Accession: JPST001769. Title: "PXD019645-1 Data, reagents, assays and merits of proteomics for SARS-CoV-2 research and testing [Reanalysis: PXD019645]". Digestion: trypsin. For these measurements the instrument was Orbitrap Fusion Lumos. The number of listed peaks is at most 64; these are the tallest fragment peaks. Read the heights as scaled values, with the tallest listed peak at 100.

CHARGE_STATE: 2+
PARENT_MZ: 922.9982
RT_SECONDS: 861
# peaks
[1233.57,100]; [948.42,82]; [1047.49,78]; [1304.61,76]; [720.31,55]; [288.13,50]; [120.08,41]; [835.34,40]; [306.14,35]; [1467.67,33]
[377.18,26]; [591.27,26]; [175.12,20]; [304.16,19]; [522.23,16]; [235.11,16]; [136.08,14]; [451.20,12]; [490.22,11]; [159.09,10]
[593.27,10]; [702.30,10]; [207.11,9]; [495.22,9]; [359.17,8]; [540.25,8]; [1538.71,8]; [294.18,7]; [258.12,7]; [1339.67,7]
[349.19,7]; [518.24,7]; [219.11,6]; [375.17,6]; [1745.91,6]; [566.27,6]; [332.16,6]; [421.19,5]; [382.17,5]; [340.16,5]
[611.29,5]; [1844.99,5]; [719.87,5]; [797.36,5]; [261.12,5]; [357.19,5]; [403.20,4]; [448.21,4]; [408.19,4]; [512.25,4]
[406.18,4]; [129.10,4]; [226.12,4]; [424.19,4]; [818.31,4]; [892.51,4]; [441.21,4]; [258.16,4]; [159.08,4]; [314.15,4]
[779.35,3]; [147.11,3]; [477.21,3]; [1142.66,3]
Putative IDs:
#1 VPNQYTHLSGLLDIFK [leaning]
Fragment matches:
  120.08 imm(F)
  129.10 y1-H2O
  136.08 imm(Y)
  147.11 y1
  294.18 y2
  512.25 b9-NH3^2
  719.87 b13^2
  892.51 y8
  1142.66 y10
  1745.91 y15
  1844.99 precursor